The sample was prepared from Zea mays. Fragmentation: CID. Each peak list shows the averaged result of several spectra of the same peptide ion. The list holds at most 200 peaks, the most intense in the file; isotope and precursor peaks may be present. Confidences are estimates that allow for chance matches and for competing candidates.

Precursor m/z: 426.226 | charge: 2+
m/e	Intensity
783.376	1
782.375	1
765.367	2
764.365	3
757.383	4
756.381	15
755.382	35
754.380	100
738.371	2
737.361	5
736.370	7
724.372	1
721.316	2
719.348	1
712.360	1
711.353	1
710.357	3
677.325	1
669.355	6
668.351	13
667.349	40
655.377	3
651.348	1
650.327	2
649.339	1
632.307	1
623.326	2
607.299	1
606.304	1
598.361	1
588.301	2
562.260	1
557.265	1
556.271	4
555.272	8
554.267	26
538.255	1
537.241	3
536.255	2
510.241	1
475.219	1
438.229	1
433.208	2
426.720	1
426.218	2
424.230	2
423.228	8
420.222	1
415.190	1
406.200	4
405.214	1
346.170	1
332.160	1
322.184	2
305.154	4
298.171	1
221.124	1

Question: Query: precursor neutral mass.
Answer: The value is 850.437 Da, the product of (m/z − 1.00728) and 2.

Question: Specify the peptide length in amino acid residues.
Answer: Peptide length = 7 residues.

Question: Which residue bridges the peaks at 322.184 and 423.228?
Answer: The two peaks differ by 101.044; this matches threonine (T), residue mass 101.048.

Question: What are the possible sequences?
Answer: PSLMTFR, 99%

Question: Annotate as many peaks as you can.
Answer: 754.380 (y6) | 667.349 (y5) | 755.382 (y6 13C) | 554.267 (y4) | 756.381 (y6 13C2) | 668.351 (y5 13C) | 423.228 (y3) | 555.272 (y4 13C) | 736.370 (y6-H2O) | 669.355 (y5 13C2) | 737.361 (y6-H2O 13C) | 406.200 (y3-NH3) | 305.154 (y2-NH3) | 757.383 (y6 13C3) | 556.271 (y4 13C2) | 537.241 (y4-NH3) | 426.218 (prec²⁺) | 650.327 (y5-NH3) | 536.255 (y4-H2O) | 322.184 (y2) | 433.208 (int(SLMT)) | 738.371 (y6-H2O 13C2) | 424.230 (y3 13C) | 649.339 (y5-H2O) | 405.214 (y3-H2O) | 346.170 (int(LMT)) | 298.171 (b3) | 332.160 (int(SLM)) | 557.265 (y4 13C3) | 677.325 (b6) | 426.720 (prec²⁺ 13C)

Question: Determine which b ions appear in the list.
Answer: b3 and b6.

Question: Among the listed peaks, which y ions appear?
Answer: y2, y3, y4, y5 and y6.